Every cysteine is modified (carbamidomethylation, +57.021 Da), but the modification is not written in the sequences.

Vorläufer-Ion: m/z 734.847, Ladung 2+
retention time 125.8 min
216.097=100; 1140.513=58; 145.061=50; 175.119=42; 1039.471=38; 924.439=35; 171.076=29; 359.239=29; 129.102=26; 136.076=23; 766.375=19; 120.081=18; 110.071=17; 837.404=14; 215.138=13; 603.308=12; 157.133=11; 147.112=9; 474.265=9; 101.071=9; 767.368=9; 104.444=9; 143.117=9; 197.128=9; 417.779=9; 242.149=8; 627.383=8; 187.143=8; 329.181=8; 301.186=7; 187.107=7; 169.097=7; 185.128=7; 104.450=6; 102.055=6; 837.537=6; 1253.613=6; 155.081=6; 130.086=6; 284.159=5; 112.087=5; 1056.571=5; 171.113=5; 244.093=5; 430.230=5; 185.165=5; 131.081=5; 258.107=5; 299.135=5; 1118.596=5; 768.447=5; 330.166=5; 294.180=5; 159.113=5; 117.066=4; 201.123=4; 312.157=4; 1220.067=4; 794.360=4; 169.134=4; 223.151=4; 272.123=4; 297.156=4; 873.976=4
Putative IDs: {"SGALTDSAYEN(+0.98)AIR": "high"}
Modified residues: deamidation on N11
Formula: C61H97N17O25
Theoretical neutral mass: 1467.6842 Da
Bond coverage: 11 of 13
From protein: 5-methyltetrahydropteroyltriglutamate--homocysteine methyltransferase (metE, Q7WKM7)
Organism: Bordetella bronchiseptica
Order not fixed by the main ion series: S1-G2, A12-I13
Interpreted peaks: 102.055 is immonium E | 112.087 is immonium R-17 | 117.066 is a2 | 136.076 is immonium Y | 145.061 is b2 | 157.133 is int. AL-28 | 175.119 is y1 | 185.128 is int. AL | 187.143 is int. LT-28 | 197.128 is int. LT-18 | 215.138 is int. LT | 216.097 is b3 | 242.149 is int. GAL | 301.186 is a4 | 312.157 is int. LTD-18 | 329.181 is b4 | 330.166 is int. LTD | 359.239 is y3 | 430.230 is b5 | 474.265 is y4 | 603.308 is y5 | 766.375 is y6 | 837.404 is y7 | 924.439 is y8 | 1039.471 is y9 | 1140.513 is y10

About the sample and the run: In terms of species, the sample is from Bordetella bronchiseptica. French press lysis; ultracentrifugation into soluble and insoluble fractions; short SDS-PAGE stacking, one gel slice per sample, in-gel trypsin digestion; nanoLC C18 500 mm, 170 min gradient; Q Exactive HCD top-15 DDA. The sample: material: cells; medium: Stainer-Scholte medium. Peptides were produced with trypsin as the protease. Recorded on Q Exactive.